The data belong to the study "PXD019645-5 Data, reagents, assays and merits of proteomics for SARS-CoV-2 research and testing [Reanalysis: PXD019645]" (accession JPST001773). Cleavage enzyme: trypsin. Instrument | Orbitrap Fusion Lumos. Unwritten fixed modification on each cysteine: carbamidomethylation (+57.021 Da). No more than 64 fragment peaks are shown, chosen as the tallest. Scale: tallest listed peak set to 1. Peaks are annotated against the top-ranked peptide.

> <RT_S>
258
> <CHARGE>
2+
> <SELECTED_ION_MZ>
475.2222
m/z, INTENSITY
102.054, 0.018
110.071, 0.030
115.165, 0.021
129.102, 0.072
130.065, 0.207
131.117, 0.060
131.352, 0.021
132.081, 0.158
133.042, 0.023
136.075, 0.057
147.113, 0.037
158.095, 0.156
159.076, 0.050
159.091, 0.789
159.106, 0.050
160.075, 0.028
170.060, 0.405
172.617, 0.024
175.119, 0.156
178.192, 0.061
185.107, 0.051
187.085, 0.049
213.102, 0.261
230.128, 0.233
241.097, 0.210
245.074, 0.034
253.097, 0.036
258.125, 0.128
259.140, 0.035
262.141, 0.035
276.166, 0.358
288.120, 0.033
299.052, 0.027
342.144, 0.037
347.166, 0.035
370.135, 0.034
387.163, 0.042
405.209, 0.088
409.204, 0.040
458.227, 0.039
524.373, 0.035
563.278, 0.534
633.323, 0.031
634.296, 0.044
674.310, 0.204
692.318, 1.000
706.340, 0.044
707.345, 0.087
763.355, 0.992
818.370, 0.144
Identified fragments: 102.054 E immonium, 158.095 y1-NH3, 159.076 SA internal, 159.091 W immonium, 175.119 y1, 230.128 a2, 258.125 b2, 259.140 y2-NH3, 276.166 y2, 288.120 AES internal, 387.163 b3, 405.209 y3, 563.278 y5, 674.310 y6-H2O, 692.318 y6, 763.355 y7
ID: WAESAETR
Probability correct: 0.99
Modified residues: none
Chemical formula: C40H60N12O15
Precursor error: -0.3 ppm
Bond coverage: 6 of 7